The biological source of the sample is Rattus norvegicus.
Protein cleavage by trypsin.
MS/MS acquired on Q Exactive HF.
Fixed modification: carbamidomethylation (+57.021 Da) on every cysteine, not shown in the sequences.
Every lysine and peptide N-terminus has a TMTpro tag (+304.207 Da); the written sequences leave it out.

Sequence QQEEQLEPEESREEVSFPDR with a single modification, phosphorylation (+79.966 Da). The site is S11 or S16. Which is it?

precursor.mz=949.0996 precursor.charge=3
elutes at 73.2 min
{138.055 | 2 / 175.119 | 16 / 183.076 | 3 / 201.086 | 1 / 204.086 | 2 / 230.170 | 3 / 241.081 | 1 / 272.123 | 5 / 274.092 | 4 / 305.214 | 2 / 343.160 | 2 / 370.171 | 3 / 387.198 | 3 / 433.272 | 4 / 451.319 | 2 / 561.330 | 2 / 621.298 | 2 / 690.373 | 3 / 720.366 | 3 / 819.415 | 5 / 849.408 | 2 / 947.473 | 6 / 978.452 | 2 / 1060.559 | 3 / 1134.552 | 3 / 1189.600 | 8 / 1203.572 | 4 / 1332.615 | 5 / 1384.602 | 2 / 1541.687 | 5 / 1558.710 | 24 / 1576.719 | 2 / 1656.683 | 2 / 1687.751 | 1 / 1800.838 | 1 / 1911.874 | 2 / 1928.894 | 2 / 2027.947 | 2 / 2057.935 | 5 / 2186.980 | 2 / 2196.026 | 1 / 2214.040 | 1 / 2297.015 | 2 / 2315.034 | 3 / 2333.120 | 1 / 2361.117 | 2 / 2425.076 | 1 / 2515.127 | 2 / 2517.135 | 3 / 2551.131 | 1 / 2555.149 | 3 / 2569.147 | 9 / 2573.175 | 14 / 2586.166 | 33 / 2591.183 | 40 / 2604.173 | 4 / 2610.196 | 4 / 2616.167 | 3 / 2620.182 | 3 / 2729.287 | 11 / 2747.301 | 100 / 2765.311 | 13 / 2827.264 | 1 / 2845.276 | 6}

A fit to y5 at 621.298, y6 at 720.366 and y9 at 1134.552 is obtained with S11 and not with S16. The peptide is QQEEQLEPEES(+79.97)REEVSFPDR, with the modification on S11.

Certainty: 0.99
Peak annotations: 175.119 y1 | 305.214 cleaved tag | 370.171 y3-17 | 387.198 y3 | 433.272 b1 | 561.330 b2 | 621.298 y5 | 690.373 b3 | 720.366 y6 | 819.415 b4 | 849.408 y7 | 947.473 b5 | 978.452 y8 | 1060.559 b6 | 1134.552 y9 | 1189.600 b7 | 1203.572 y10-98 | 1332.615 y11-98 | 1558.710 y13-98 | 1656.683 y13 | 1687.751 y14-98 | 1800.838 y15-98 | 1928.894 y16-98 | 2027.947 b14-98 | 2057.935 y17-98 | 2186.980 y18-98 | 2214.040 b16-98 | 2315.034 y19-98 | 2361.117 b17-98 | 2573.175 b19-98 | 2845.276 parent